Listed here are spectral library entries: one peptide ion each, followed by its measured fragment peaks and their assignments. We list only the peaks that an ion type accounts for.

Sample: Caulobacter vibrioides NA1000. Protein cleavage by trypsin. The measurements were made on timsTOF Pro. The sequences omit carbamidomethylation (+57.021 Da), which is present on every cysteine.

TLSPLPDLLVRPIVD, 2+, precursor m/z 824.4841
moz: 399.221 | rel: 71 | label: b4
moz: 411.260 | rel: 58 | label: int LSPL
moz: 443.248 | rel: 156 | label: y4
moz: 484.312 | rel: 140 | label: a5
moz: 494.291 | rel: 87 | label: b5-H2O
moz: 512.304 | rel: 446 | label: b5
moz: 599.349 | rel: 269 | label: y5
moz: 649.391 | rel: 36 | label: int PLPDLL
moz: 698.420 | rel: 67 | label: y6
moz: 708.918 | rel: 55 | label: y13-NH3++
moz: 717.424 | rel: 200 | label: y13++
moz: 757.961 | rel: 38 | label: b14++
moz: 811.497 | rel: 52 | label: y7
moz: 1136.667 | rel: 999 | label: y10
moz: 1346.804 | rel: 725 | label: y12
moz: 1433.855 | rel: 44 | label: y13
Probability: 99%

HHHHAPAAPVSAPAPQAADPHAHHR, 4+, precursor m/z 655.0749
moz: 275.120 | rel: 84 | label: b2
moz: 310.642 | rel: 77 | label: b5++
moz: 312.176 | rel: 106 | label: y2
moz: 355.196 | rel: 98 | label: int APVS
moz: 377.692 | rel: 176 | label: y6++
moz: 394.689 | rel: 162 | label: b7++
moz: 430.213 | rel: 213 | label: b8++
moz: 449.236 | rel: 117 | label: y3
moz: 549.236 | rel: 156 | label: b4
moz: 562.774 | rel: 104 | label: b11-H2O++
moz: 570.274 | rel: 68 | label: y10++
moz: 598.294 | rel: 126 | label: b12-H2O++
moz: 620.279 | rel: 230 | label: b5
moz: 657.324 | rel: 90 | label: y5
moz: 666.679 | rel: 102 | label: y20+++
moz: 738.367 | rel: 101 | label: y14++
moz: 754.380 | rel: 400 | label: y6
moz: 827.396 | rel: 107 | label: y24+++
moz: 859.406 | rel: 416 | label: b8
moz: 1011.495 | rel: 101 | label: y9
moz: 1103.567 | rel: 76 | label: y22++
moz: 1236.601 | rel: 657 | label: y11
moz: 1404.689 | rel: 999 | label: y13
Probability: 99%

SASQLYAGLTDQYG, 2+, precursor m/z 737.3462
moz: 246.104 | rel: 230 | label: b3
moz: 345.138 | rel: 218 | label: int TDQ
moz: 356.156 | rel: 401 | label: b4-H2O
moz: 367.160 | rel: 232 | label: y3
moz: 374.165 | rel: 453 | label: b4
moz: 469.237 | rel: 433 | label: b5-H2O
moz: 470.222 | rel: 266 | label: b5-NH3
moz: 487.247 | rel: 918 | label: b5
moz: 508.201 | rel: 518 | label: int TDQY
moz: 650.313 | rel: 920 | label: b6
moz: 678.303 | rel: 560 | label: y6-H2O
moz: 703.343 | rel: 322 | label: b7-H2O
moz: 704.321 | rel: 409 | label: b7-NH3
moz: 721.350 | rel: 733 | label: b7
moz: 760.369 | rel: 203 | label: b8-H2O
moz: 807.350 | rel: 226 | label: y8-NH3
moz: 824.377 | rel: 576 | label: y8
moz: 863.465 | rel: 357 | label: a9
moz: 891.457 | rel: 999 | label: b9
moz: 987.439 | rel: 483 | label: y9
moz: 992.498 | rel: 274 | label: b10
moz: 1217.578 | rel: 322 | label: b12-H2O
Probability: 99%